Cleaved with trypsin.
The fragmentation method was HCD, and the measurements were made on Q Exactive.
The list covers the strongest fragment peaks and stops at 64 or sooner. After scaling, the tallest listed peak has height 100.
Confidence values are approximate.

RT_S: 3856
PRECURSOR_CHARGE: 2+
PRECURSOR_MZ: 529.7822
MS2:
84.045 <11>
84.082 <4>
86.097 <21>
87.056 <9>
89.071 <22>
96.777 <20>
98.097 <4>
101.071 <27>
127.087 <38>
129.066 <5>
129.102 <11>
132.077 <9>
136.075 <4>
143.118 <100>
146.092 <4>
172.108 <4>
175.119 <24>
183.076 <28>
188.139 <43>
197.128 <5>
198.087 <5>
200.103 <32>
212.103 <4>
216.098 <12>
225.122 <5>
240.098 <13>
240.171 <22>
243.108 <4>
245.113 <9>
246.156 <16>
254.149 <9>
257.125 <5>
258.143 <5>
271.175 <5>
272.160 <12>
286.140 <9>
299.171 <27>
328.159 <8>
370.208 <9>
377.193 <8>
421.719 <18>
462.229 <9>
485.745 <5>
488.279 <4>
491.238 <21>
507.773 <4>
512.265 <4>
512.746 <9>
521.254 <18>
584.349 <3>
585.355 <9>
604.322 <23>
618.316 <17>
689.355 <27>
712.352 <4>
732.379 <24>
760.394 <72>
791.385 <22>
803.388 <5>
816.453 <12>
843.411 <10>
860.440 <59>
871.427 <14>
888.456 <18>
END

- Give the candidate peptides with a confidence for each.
  [Carbamidomethyl]-LQAAGVESAR (confidence 90%)

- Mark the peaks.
  y1 175.12
y2 246.16
y4 462.23
y6 618.32
y7 689.36
y8 760.39
y9 888.46
b2 299.17
b3 370.21
y9-17 871.43
a1 143.12
a2 271.18
internal AAG 200.10
internal GVE 286.14
internal QAAG 328.16
Imm-E-18 84.05
Imm-L/I 86.10
Imm-Q 101.07

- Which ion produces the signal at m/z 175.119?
  The ion y1 gives the peak at m/z 175.119; it corresponds to the last residue (R), charge 1+.

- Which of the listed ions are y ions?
  y1, y2, y4, y6, y7, y8 and y9.